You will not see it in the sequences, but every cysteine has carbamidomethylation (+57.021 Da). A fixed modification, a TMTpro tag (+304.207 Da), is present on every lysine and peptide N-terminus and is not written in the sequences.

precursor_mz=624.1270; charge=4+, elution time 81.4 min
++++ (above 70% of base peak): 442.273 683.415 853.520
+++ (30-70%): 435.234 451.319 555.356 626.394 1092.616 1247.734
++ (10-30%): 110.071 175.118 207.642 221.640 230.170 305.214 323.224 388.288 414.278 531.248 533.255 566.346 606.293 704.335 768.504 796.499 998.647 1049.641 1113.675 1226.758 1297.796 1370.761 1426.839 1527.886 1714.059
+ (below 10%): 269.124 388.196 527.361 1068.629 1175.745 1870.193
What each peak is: y(1) 451.319, y(2) 566.346, y(3) 998.647, y(4) 1113.675, y(5) 1226.758, y(6) 1297.796, y(7) 1426.839, y(8) 1527.886, b(1) 442.273, b(1)++ 221.640, b(2) 555.356, b(3) 626.394, b(4) 683.415, b(5) 796.499, b(6) 853.520, b(8)-H2O 1049.641, a(1) 414.278, a(2) 527.361, a(5) 768.504, imm(H) 110.071, intact tag 305.214
What it could be:
* HLAGLGLTEAIDKN(deam)K (99%)
Error: +0.2 ppm | Share of listed intensity explained: 66% | Bond coverage: 14 of 14 | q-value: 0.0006 | Neutral mass: 2492.479 Da | Order taken from the database: none

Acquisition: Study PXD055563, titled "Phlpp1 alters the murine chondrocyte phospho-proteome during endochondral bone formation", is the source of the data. Biological source: Mus musculus. Sample details: material: chondrocytes; extract: total protein (unenriched); fraction: 12. Enzyme used for proteolysis: trypsin. Which instrument? Orbitrap Fusion Lumos.